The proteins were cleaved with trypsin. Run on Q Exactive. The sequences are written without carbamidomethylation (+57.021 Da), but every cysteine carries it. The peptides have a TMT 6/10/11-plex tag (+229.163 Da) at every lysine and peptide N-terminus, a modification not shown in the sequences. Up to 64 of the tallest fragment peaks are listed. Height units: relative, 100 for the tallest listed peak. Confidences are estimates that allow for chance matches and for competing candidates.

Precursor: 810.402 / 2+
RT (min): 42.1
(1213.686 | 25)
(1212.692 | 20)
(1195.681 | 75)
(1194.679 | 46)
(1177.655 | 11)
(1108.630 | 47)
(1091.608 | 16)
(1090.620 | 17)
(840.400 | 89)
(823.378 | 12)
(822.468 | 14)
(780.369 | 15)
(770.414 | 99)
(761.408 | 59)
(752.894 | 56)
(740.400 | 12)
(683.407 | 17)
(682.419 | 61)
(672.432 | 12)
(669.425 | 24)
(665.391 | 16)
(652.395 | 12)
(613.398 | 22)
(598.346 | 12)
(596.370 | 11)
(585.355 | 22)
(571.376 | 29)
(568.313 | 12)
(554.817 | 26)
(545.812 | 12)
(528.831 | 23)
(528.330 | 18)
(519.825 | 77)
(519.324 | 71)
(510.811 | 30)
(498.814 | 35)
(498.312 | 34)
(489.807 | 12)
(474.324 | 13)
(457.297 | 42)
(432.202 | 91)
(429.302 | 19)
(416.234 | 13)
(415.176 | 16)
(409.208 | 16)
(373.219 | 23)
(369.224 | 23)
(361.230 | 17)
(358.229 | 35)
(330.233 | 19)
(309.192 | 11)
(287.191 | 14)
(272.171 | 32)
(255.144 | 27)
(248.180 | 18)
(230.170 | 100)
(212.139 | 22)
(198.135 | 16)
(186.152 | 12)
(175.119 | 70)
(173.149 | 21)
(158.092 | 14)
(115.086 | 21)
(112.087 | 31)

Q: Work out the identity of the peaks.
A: 112.087 is imm. R-NH3, 158.092 is y1-NH3, 175.119 is y1, 230.170 is intact tag, 255.144 is y2-NH3, 272.171 is y2, 287.191 is b1, 330.233 is a2, 358.229 is b2, 409.208 is PPVD internal, 415.176 is y3-NH3, 429.302 is a3, 432.202 is y3, 457.297 is b3, 545.812 is b9-H3PO4^2, 596.370 is b4-NH3, 613.398 is b4, 682.419 is b5-H3PO4, 761.408 is precursor-H3PO4^2, 823.378 is y7-NH3, 840.400 is y7, 1090.620 is b9-H3PO4

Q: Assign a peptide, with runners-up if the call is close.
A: GAVRS(+79.97)PPVDCPR
Reliability: almost certain

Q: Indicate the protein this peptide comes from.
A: F-actin-uncapping protein LRRC16A (CARMIL1, Q5VZK9), residues 1097 to 1108.